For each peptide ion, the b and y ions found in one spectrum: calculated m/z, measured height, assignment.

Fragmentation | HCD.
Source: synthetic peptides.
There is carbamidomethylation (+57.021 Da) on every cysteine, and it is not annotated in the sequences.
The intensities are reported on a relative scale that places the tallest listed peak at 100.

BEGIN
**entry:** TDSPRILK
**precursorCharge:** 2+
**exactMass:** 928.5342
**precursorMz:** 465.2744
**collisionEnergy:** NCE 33
| mz | I | assignment |
| :--- | :--- | :--- |
| 147.1128 | 51 | y1 |
| 217.0819 | 62 | b2 |
| 260.1969 | 10 | y2 |
| 279.1375 | 2 | b5^2 |
| 304.1139 | 5 | b3 |
| 313.7210 | 7 | y5^2 |
| 335.6796 | 1 | b6^2 |
| 357.2371 | 41 | y6^2 |
| 373.2809 | 2 | y3 |
| 414.7505 | 6 | y7^2 |
| 529.3820 | 6 | y4 |
| 557.2678 | 16 | b5 |
| 626.4348 | 62 | y5 |
| 670.3519 | 21 | b6 |
| 713.4669 | 100 | y6 |
| 783.4359 | 22 | b7 |
| 828.4938 | 44 | y7 |
END

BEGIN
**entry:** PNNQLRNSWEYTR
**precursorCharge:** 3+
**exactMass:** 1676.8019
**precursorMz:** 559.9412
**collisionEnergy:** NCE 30
| mz | I | assignment |
| :--- | :--- | :--- |
| 175.1190 | 5 | y1 |
| 212.1030 | 14 | b2 |
| 276.1666 | 1 | y2 |
| 326.1459 | 4 | b3 |
| 362.1985 | 2 | b6^2 |
| 419.2199 | 1 | b7^2 |
| 439.2299 | 10 | y3 |
| 454.2045 | 3 | b4 |
| 462.7359 | 3 | b8^2 |
| 555.7756 | 1 | b9^2 |
| 556.2676 | 12 | y8^2 |
| 568.2725 | 16 | y4 |
| 612.8096 | 15 | y9^2 |
| 620.2969 | 2 | b10^2 |
| 676.8389 | 11 | y10^2 |
| 733.8604 | 54 | y11^2 |
| 754.3519 | 6 | y5 |
| 790.8818 | 100 | y12^2 |
| 841.3839 | 3 | y6 |
| 924.4646 | 1 | b8 |
| 955.4268 | 3 | y7 |
END

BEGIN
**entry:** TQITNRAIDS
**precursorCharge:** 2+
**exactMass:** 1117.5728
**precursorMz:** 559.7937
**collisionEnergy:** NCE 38
| mz | I | assignment |
| :--- | :--- | :--- |
| 106.0499 | 6 | y1 |
| 221.0768 | 12 | y2 |
| 230.1135 | 100 | b2 |
| 343.1976 | 4 | b3 |
| 357.6983 | 3 | b6^2 |
| 393.2169 | 1 | b7^2 |
| 561.2991 | 3 | y5 |
| 675.3420 | 9 | y6 |
| 714.3893 | 5 | b6 |
| 776.3897 | 41 | y7 |
| 785.4265 | 11 | b7 |
| 889.4738 | 48 | y8 |
| 898.5105 | 2 | b8 |
| 1017.5323 | 1 | y9 |
END

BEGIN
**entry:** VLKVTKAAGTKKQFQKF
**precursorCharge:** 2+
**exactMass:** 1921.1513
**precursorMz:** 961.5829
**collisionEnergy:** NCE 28
| mz | I | assignment |
| :--- | :--- | :--- |
| 294.1812 | 8 | y2 |
| 341.2547 | 6 | b3 |
| 440.3231 | 24 | b4 |
| 541.3708 | 9 | b5 |
| 569.3082 | 9 | y4 |
| 669.4658 | 7 | b6 |
| 697.3668 | 5 | y5 |
| 740.5029 | 13 | b7 |
| 791.4592 | 4 | y14^2 |
| 811.5400 | 15 | b8 |
| 814.9960 | 38 | b15^2 |
| 825.4617 | 9 | y6 |
| 855.5067 | 18 | y15^2 |
| 879.0435 | 100 | b16^2 |
| 912.0487 | 7 | y16^2 |
| 953.5567 | 9 | y7 |
| 1111.6259 | 14 | y9 |
| 1182.6630 | 13 | y10 |
| 1253.7001 | 20 | y11 |
| 1353.8577 | 5 | b13 |
| 1381.7950 | 7 | y12 |
| 1482.8428 | 10 | y13 |
| 1500.9260 | 5 | b14 |
END

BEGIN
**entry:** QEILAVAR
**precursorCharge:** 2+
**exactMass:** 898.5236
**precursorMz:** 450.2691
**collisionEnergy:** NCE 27
| mz | I | assignment |
| :--- | :--- | :--- |
| 175.1190 | 11 | y1 |
| 246.1561 | 19 | y2 |
| 258.1085 | 19 | b2 |
| 265.1765 | 5 | y5^2 |
| 321.7185 | 3 | y6^2 |
| 345.2245 | 35 | y3 |
| 371.1925 | 8 | b3 |
| 416.2616 | 100 | y4 |
| 529.3456 | 84 | y5 |
| 642.4297 | 62 | y6 |
| 771.4723 | 8 | y7 |
END

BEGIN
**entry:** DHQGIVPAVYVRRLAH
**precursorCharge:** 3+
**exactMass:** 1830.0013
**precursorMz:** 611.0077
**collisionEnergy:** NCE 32
| mz | I | assignment |
| :--- | :--- | :--- |
| 156.0768 | 33 | y1 |
| 227.1139 | 2 | y2 |
| 253.0931 | 100 | b2 |
| 381.1517 | 20 | b3 |
| 438.1732 | 4 | b4 |
| 507.3038 | 1 | y8^2 |
| 551.2573 | 4 | b5 |
| 591.3488 | 15 | y10^2 |
| 640.8829 | 16 | y11^2 |
| 650.3256 | 3 | b6 |
| 697.4250 | 10 | y12^2 |
| 725.9357 | 98 | y13^2 |
| 789.9650 | 95 | y14^2 |
END

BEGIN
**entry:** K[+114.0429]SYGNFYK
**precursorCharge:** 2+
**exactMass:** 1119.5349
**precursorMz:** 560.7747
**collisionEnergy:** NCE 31
| mz | I | assignment |
| :--- | :--- | :--- |
| 147.1128 | 45 | y1 |
| 310.1761 | 33 | y2 |
| 330.1772 | 9 | b2 |
| 457.2445 | 14 | y3 |
| 493.2405 | 10 | b3 |
| 550.2620 | 6 | b4 |
| 571.2875 | 7 | y4 |
| 628.3090 | 26 | y5 |
| 664.3049 | 9 | b5 |
| 791.3723 | 97 | y6 |
| 811.3734 | 19 | b6 |
| 878.4043 | 100 | y7 |
| 974.4366 | 7 | b7 |
END

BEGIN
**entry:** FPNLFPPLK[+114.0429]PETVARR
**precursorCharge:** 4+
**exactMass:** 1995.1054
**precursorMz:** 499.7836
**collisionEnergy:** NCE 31
| mz | I | assignment |
| :--- | :--- | :--- |
| 175.1190 | 8 | y1 |
| 245.1284 | 6 | b2 |
| 276.8277 | 3 | y7^3 |
| 301.6903 | 6 | y5^2 |
| 357.5403 | 3 | y8^3 |
| 359.1714 | 7 | b3 |
| 366.2116 | 3 | y6^2 |
| 402.2572 | 2 | y3 |
| 414.7379 | 88 | y7^2 |
| 427.5860 | 11 | y10^3 |
| 459.9369 | 50 | y11^3 |
| 472.2554 | 33 | b4 |
| 508.9597 | 2 | y12^3 |
| 535.8069 | 36 | y8^2 |
| 592.3489 | 32 | y9^2 |
| 617.0196 | 3 | y15^3 |
| 619.3239 | 28 | b5 |
| 633.3557 | 2 | b10^2 |
| 640.8753 | 100 | y10^2 |
| 689.4017 | 70 | y11^2 |
| 716.3766 | 8 | b6 |
| 762.9359 | 10 | y12^2 |
| 819.4779 | 4 | y13^2 |
| 828.4686 | 3 | y7 |
| 876.4994 | 3 | y14^2 |
| 926.5134 | 2 | b8 |
END

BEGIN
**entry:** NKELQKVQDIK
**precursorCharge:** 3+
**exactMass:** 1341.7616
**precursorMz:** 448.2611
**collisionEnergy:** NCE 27
| mz | I | assignment |
| :--- | :--- | :--- |
| 147.1128 | 32 | y1 |
| 243.1452 | 2 | b2 |
| 252.1448 | 1 | y4^2 |
| 260.1969 | 100 | y2 |
| 301.6790 | 3 | y5^2 |
| 365.7265 | 1 | y6^2 |
| 375.2238 | 20 | y3 |
| 420.7505 | 4 | b7^2 |
| 484.7798 | 3 | b8^2 |
| 485.2718 | 28 | b4 |
| 503.2824 | 60 | y4 |
| 542.2933 | 16 | b9^2 |
| 550.8192 | 5 | y9^2 |
| 598.8353 | 4 | b10^2 |
| 602.3508 | 46 | y5 |
| 613.3304 | 4 | b5 |
| 614.8666 | 36 | y10^2 |
| 730.4457 | 2 | y6 |
| 741.4254 | 11 | b6 |
| 840.4938 | 7 | b7 |
| 1083.5793 | 2 | b9 |
END

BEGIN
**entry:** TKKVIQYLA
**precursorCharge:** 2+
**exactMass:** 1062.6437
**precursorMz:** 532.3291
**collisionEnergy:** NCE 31
| mz | I | assignment |
| :--- | :--- | :--- |
| 203.1390 | 79 | y2 |
| 230.1499 | 29 | b2 |
| 349.7316 | 8 | b6^2 |
| 358.2449 | 12 | b3 |
| 366.2024 | 16 | y3 |
| 431.2633 | 76 | b7^2 |
| 457.3133 | 25 | b4 |
| 481.8053 | 4 | y8^2 |
| 487.8053 | 64 | b8^2 |
| 494.2609 | 7 | y4 |
| 570.3973 | 34 | b5 |
| 607.3450 | 2 | y5 |
| 698.4559 | 46 | b6 |
| 834.5084 | 25 | y7 |
| 861.5193 | 100 | b7 |
| 974.6033 | 5 | b8 |
END